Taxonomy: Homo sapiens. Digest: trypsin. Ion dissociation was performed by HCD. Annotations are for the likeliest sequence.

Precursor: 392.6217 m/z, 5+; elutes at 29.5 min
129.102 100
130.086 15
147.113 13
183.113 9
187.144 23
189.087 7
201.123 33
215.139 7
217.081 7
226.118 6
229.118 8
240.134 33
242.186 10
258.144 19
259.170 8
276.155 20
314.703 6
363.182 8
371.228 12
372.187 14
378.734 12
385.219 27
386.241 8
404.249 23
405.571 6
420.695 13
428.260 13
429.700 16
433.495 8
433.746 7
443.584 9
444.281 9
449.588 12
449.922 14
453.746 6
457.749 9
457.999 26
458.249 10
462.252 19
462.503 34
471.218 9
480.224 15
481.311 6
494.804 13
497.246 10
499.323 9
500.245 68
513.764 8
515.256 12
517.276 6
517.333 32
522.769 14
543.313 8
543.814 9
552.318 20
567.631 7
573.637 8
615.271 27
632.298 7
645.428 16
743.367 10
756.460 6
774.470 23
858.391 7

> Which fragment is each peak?
y1 +K (147.113), y2 +E (276.155), y3 +K (404.249), y4 +L (517.333), y4^2 (259.170), y5 +K (645.428), y6 +E (774.470), y7^2 +I (444.281), y8^2 +T (494.804), y9^2 +D (552.318), y11^3 +DK (449.588), b2 +LD (229.118), y1-H2O (129.102), y1-NH3 (130.086), y2-H2O (258.144), y3-H2O (386.241), y4-H2O (499.323), y5-NH3^2 (314.703), y6-H2O (756.460), y6-H2O^2 (378.734), y9-H2O^2 (543.313), a2 (201.123), int IEK (371.228), int DLR (385.219), int DLRD (500.245), int RDDK (515.256), y11^3 isotope (449.922), y9-H2O^2 isotope (543.814)

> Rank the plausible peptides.
LDLRDDKDTIEKLKEK [99%]

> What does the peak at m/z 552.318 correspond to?
What appears at m/z 552.318 is y9^2, namely the last 9 residues (DTIEKLKEK), charge 2+.